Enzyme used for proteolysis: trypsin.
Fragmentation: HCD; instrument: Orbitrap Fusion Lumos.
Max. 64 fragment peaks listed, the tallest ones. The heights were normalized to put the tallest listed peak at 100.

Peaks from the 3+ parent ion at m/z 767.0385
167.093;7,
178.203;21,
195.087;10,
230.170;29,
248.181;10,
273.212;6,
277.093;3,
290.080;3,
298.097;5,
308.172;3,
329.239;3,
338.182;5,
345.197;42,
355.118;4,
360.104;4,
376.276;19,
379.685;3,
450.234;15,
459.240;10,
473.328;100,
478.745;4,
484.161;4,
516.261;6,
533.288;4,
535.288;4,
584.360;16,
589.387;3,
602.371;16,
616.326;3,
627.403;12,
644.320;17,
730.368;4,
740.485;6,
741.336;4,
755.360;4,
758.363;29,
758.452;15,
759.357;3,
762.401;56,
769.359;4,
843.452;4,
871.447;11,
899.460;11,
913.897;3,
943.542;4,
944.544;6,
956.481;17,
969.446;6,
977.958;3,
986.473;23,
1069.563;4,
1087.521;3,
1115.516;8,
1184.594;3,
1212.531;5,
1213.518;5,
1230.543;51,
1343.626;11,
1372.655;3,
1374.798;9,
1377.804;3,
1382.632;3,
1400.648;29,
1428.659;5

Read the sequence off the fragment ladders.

Charge 3+ and m/z 767.0385 put the neutral mass of the precursor at 2298.094 Da.

The y ions, taken from the C-terminus, build up from water plus a proton (19.018):
y1 376.276: +357.258 = K(+229.16)
y2 473.328: +97.052 = P
y3 602.371: +129.043 = E
y4 762.401: +160.030 = C(+57.02)
y5 899.460: +137.059 = H
y6 956.481: +57.021 = G
y7 1069.563: +113.082 = L/I
y8 1184.594: +115.031 = D
y10 1428.659: +244.065 = possibly D + E
Last y ion to MH+: 870.44 = a gap (residues unknown)

The b series goes from the N-terminus, and its starting value is a proton (1.007):
b1 345.197: +344.190 = a mass that would fit D, after taking off the terminal +229.16
b2 459.240: +114.043 = N
b3 516.261: +57.021 = G
b4 644.320: +128.059 = Q
b5 758.363: +114.043 = N
b6 871.447: +113.084 = L/I
b7 986.473: +115.026 = D
b8 1115.516: +129.043 = E
b9 1230.543: +115.027 = D
b10 1343.626: +113.083 = L/I
b11 1400.648: +57.022 = G

The steps fix (344.190 Da)NGQNLDEDLGHC[+57.0215]EPK[+229.1629], where a mass stands for residues that they leave open. L is written for L/I.

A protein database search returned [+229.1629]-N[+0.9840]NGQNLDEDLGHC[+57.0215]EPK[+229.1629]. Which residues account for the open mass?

344.190 Da is [+229.1629]-N[+0.9840], whose residues add up to 344.190.
Calculated mass 2298.095 Da; observed 2298.094 Da.

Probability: 95%
Also possible: [+229.1629]-NN[+0.9840]GQNLDEDLGHC[+57.0215]EPK[+229.1629] - 5%
Ions assigned, assuming the first: 376.276 -> y1; 473.328 -> y2; 602.371 -> y3; 762.401 -> y4; 899.460 -> y5; 450.234 -> y5++; 956.481 -> y6; 478.745 -> y6++; 1069.563 -> y7; 535.288 -> y7++; 1184.594 -> y8; 1428.659 -> y10; 977.958 -> y15++; 345.197 -> b1; 459.240 -> b2; 516.261 -> b3; 644.320 -> b4; 758.363 -> b5; 871.447 -> b6; 986.473 -> b7; 1115.516 -> b8; 1230.543 -> b9; 1343.626 -> b10; 1400.648 -> b11; 769.359 -> b12++; 913.897 -> b14++; 584.360 -> y3-H2O; 741.336 -> b5-NH3; 969.446 -> b7-NH3; 1212.531 -> b9-H2O; 1213.518 -> b9-NH3; 1382.632 -> b11-H2O; 616.326 -> a4; 730.368 -> a5; 843.452 -> a6; 1087.521 -> a8; 1372.655 -> a11; 167.093 -> int GH-CO; 195.087 -> int GH; 290.080 -> int C[+57.0215]E; 298.097 -> int HC[+57.0215]; 308.172 -> int LGH; 355.118 -> int GHC[+57.0215]; 360.104 -> int DED; 484.161 -> int GHC[+57.0215]E; 230.170 -> cleaved tag